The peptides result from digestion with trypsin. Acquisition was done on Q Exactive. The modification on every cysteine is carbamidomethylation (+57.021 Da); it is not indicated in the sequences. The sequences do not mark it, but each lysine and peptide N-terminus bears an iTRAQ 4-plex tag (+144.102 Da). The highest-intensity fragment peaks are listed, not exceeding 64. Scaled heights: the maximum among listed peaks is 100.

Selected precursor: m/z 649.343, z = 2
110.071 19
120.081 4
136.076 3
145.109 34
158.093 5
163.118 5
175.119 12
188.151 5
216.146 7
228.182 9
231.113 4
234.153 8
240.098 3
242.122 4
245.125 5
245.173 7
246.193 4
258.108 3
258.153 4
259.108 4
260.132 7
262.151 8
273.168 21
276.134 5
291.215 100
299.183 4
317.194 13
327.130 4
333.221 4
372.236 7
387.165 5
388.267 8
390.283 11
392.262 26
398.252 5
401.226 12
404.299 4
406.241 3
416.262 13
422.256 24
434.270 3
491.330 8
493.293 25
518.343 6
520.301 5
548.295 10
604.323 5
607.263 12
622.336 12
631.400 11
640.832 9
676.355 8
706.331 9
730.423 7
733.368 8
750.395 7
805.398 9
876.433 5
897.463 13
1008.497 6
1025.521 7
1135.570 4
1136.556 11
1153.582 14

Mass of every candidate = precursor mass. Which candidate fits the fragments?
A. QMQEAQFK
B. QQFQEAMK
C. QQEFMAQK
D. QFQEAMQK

B, sequence QQFQEAMK. How many b and y ions match? 3 for A, 13 for B, 5 for C and 5 for D.

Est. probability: 99%
Peak annotations: 120.081 [imm F], 145.109 [whole tag], 240.098 [internal QE-H2O], 245.173 [a1], 258.108 [internal QE], 273.168 [b1], 276.134 [internal QF], 291.215 [y1], 401.226 [b2], 422.256 [y2], 493.293 [y3], 520.301 [a3], 548.295 [b3], 604.323 [y4-H2O], 622.336 [y4], 640.832 [prec-NH3++], 676.355 [b4], 733.368 [y5-NH3], 750.395 [y5], 805.398 [b5], 876.433 [b6], 897.463 [y6], 1008.497 [y7-NH3], 1025.521 [y7]